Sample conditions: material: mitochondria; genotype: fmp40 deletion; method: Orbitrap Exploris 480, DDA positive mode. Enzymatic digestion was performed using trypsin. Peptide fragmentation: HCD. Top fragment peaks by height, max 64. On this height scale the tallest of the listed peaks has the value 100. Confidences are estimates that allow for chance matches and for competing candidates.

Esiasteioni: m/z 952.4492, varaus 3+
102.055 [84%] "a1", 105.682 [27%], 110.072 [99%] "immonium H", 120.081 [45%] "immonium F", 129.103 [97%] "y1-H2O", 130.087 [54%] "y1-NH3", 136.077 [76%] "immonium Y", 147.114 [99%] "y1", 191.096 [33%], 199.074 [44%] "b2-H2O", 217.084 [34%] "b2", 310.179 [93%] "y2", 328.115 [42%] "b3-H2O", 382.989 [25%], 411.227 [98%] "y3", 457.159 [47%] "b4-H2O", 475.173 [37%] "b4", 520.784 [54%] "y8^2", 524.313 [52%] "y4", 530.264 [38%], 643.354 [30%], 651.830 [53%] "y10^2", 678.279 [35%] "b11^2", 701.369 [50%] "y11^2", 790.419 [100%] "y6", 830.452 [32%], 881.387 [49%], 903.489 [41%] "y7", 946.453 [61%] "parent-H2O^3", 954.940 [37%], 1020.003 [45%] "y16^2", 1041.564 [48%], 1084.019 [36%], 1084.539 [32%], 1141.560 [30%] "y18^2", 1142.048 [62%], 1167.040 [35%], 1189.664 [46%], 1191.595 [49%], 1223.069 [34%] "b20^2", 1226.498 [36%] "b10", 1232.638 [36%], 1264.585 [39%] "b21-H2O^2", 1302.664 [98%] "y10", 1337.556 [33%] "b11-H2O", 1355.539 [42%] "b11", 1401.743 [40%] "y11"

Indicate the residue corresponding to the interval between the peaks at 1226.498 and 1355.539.
Spacing 129.041 -> glutamate (E), residue mass 129.043.

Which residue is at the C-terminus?
It is lysine (K).

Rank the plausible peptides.
ESEEVDKMYDEVVFDHLHEITYK, 99%

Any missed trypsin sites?
Missed sites: 1, after K7.